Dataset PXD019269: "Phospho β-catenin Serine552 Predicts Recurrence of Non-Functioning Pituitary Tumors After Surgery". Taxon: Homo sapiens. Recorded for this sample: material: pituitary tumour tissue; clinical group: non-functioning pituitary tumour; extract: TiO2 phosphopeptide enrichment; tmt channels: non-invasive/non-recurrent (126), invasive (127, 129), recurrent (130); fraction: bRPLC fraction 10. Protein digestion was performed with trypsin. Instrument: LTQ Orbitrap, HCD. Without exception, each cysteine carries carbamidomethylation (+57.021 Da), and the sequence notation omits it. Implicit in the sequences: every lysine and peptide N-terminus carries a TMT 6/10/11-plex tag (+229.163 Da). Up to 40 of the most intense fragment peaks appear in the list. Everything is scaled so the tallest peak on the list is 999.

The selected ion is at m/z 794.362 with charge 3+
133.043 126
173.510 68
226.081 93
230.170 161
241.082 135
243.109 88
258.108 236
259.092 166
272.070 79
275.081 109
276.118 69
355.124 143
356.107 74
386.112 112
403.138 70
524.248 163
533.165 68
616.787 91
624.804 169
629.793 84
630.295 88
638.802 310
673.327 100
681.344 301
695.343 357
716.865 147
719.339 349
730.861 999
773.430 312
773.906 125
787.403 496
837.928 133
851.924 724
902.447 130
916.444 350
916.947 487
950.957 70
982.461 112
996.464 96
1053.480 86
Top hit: GSETDGRDQTIALEECNQE (99%)
Monoisotopic mass: 2380.0652 Da
Intensity explained: 70%
Cleavages seen: 10 of 18
From protein: Immunoglobulin superfamily member 1 (IGSF1, Q8N6C5)
Species: Homo sapiens
Precursor neutral mass: 2380.064 Da
Peptide ends: one end was not made by the enzyme
Order not fixed by the main ion series: G1-D5, G6-D8, Q9-T10, Q18-E19
Annotation:
- 133.043: Imm-C(cam)
- 230.170: whole tag
- 243.109: NQ internal
- 258.108: y2-H2O
- 259.092: y2-NH3
- 275.081: CN internal
- 276.118: y2
- 403.138: CNQ internal
- 524.248: b8^2
- 533.165: y4-NH3
- 629.793: b10-H2O^2
- 630.295: b10-H2O^2 isotope
- 638.802: b10^2
- 695.343: b11^2
- 719.339: b5
- 730.861: b12^2
- 787.403: b13^2
- 851.924: b14^2
- 916.444: b15^2
- 916.947: b15^2 isotope
- 996.464: b16^2
- 1053.480: b17^2